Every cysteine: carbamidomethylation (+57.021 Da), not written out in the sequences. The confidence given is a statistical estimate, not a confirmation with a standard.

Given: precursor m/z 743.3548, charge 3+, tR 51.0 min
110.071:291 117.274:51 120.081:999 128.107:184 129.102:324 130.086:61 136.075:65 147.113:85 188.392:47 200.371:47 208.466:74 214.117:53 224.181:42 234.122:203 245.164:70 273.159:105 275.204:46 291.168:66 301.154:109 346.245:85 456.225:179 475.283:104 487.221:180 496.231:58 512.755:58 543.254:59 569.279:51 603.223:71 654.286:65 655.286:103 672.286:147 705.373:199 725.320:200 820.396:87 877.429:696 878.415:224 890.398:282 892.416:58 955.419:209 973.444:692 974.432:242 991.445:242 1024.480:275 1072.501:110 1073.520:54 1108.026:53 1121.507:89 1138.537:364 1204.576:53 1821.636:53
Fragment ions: 147.113 = y1 +K, 275.204 = y2 +K, 346.245 = y3 +A, 475.283 = y4 +E, 705.373 = y6 +TE, 820.396 = y7 +D, 877.429 = y8 +G, 1024.480 = y9 +F, 512.755 = y9++, 1138.537 = y10 +N, 456.225 = b3 +[Acetyl]-LYH, 543.254 = b4 +S, 672.286 = b5 +E, 890.398 = b7 +AF, 991.445 = b8 +T, 496.231 = b8++, 1204.576 = b10 +VN, 129.102 = y1-H2O, 130.086 = y1-NH3, 1121.507 = y10-NH3, 878.415 = y16-NH3++, 301.154 = b2-H2O, 654.286 = b5-H2O, 725.320 = b6-H2O, 973.444 = b8-H2O, 487.221 = b8-H2O++, 1072.501 = b9-H2O, 128.107 = a1, 291.168 = a2, 214.117 = internal VN, 110.071 = imm H, 120.081 = imm F, 136.075 = imm Y
Candidate: [Acetyl]-LYHSEAFTVNFGDTEEAKK (90%)
Mods: acetylation on the N-terminus | Precursor mass error: -0.3 ppm | Cleavages seen: 14 of 18 | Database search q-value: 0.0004 | From protein: Alpha-1-antitrypsin (SERPINA1, P01009) | Location: 161-179 | Measured neutral mass: 2227.043 Da | Order taken from the database: L1-H3, A6-F7, T14-E15

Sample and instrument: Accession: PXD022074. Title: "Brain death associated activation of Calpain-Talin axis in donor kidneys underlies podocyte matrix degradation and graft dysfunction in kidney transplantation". The sample was prepared from Homo sapiens. The sample: run type: fraction series; material: kidney cortex biopsy, pooled; fraction: gel slice 12. Proteins were digested with trypsin. Instrument | Q Exactive HF.